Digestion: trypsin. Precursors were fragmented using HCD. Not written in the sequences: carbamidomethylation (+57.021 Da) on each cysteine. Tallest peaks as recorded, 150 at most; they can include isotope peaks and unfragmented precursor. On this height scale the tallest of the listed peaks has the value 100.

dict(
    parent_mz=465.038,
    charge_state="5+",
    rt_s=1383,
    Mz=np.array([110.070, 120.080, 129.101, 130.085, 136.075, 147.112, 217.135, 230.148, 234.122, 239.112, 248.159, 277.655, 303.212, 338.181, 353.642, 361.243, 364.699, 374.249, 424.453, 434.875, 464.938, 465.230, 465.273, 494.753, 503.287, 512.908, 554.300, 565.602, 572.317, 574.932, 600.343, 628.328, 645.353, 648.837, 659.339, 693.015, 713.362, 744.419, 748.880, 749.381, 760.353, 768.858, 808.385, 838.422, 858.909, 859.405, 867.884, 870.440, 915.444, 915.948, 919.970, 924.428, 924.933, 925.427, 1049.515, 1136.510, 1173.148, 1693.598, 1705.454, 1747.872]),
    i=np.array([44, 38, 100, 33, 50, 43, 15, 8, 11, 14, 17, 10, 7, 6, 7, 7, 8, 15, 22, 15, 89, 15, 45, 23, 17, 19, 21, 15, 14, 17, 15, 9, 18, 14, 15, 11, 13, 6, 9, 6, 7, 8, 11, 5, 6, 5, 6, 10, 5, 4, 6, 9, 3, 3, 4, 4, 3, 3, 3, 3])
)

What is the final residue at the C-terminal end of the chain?
Lysine (K)

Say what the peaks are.
147.112 y1; 248.159 y2; 361.243 y3; 648.837 y11^2+; 713.362 y12^2+; 748.880 y13^2+; 870.440 y15^2+; 919.970 y16^2+; 659.339 y17^3+; 693.015 y18^3+; 924.428 b16^2+; 129.101 y1-H2O; 130.085 y1-NH3; 230.148 y2-H2O; 217.135 a2; 338.181 internal THV; 110.070 H immonium; 136.075 Y immonium; 749.381 y13^2+ isotope; 924.933 b16^2+ isotope; 925.427 b16^2+ 2nd isotope

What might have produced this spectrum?
LMTHVDKAEGTTYRDELLTK - 99%